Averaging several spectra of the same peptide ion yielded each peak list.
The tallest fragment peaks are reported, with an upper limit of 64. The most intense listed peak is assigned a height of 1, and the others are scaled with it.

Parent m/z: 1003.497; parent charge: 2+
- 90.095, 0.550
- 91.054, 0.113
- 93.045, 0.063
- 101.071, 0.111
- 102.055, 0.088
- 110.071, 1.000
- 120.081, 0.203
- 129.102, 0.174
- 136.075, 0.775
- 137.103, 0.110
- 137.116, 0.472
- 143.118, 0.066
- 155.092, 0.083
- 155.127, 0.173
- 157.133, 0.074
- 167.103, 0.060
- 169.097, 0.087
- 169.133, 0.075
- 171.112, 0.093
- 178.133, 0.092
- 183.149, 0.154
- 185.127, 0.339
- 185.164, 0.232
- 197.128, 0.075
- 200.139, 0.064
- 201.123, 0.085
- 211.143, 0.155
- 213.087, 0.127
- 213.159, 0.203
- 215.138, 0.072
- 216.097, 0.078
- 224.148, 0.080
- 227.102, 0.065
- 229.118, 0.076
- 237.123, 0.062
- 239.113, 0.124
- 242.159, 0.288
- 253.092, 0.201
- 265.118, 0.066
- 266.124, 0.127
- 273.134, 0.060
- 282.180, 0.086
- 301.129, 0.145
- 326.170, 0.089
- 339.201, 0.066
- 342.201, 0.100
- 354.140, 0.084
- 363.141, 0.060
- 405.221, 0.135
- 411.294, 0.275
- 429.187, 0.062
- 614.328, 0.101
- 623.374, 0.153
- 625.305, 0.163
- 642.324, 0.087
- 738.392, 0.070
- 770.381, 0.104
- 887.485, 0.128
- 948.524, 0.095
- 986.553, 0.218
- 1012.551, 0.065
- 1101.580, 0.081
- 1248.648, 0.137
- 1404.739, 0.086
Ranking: {"K(deam)THN(deam)Q(deam)GVFDVYTPDILR": 0.55}
Fragment assignments:
int PDI: 326.170
int DIL: 342.201
int THN(deam): 354.140
immonium H: 110.071
immonium F: 120.081
immonium Y: 136.075

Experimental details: Material from Escherichia coli was analysed. Method used for fragmentation: HCD.